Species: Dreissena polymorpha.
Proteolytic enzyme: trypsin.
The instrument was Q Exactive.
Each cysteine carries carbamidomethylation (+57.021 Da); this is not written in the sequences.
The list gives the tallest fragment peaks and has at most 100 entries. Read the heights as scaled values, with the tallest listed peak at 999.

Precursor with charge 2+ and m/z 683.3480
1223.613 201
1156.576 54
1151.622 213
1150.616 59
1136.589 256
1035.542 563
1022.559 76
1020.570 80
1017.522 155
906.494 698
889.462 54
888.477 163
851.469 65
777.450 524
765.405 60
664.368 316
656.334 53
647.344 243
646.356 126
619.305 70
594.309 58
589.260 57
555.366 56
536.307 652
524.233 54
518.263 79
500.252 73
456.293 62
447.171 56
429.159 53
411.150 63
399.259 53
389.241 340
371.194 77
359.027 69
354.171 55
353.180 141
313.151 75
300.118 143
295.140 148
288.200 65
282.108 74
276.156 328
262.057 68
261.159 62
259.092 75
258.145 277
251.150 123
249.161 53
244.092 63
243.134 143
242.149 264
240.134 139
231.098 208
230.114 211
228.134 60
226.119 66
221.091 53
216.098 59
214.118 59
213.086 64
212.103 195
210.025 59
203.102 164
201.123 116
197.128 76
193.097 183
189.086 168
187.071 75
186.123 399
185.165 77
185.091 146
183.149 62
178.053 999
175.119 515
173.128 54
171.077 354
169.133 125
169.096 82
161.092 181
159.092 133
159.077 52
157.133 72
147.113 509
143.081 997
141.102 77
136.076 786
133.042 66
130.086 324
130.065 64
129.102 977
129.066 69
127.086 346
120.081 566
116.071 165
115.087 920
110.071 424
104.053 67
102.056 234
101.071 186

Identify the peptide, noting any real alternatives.
AASTEELQFLEK
Confidence in the match: 99%

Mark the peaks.
Q immonium 101.071 | E immonium 102.056 | a2 115.087 | F immonium 120.081 | y1-H2O 129.102 | y1-NH3 130.086 | b2 143.081 | y1 147.113 | int(AS) 159.077 | int(ST-CO) 161.092 | int(ST-H2O) 171.077 | int(ST) 189.086 | int(TE-CO) 203.102 | b3-H2O 212.103 | int(TE-H2O) 213.086 | b3 230.114 | int(TE) 231.098 | int(LQ) 242.149 | int(EL) 243.134 | y2-H2O 258.145 | int(EE) 259.092 | int(FL) 261.159 | y2 276.156 | b4-H2O 313.151 | int(ELQ-H2O) 353.180 | int(ELQ) 371.194 | y3 389.241 | int(STEE) 447.171 | int(ELQF) 518.263 | y4 536.307 | y5-H2O 646.356 | y5-NH3 647.344 | y5 664.368 | y6 777.450 | y7-H2O 888.477 | y7-NH3 889.462 | y7 906.494 | y8-H2O 1017.522 | y8 1035.542 | y9 1136.589 | y10 1223.613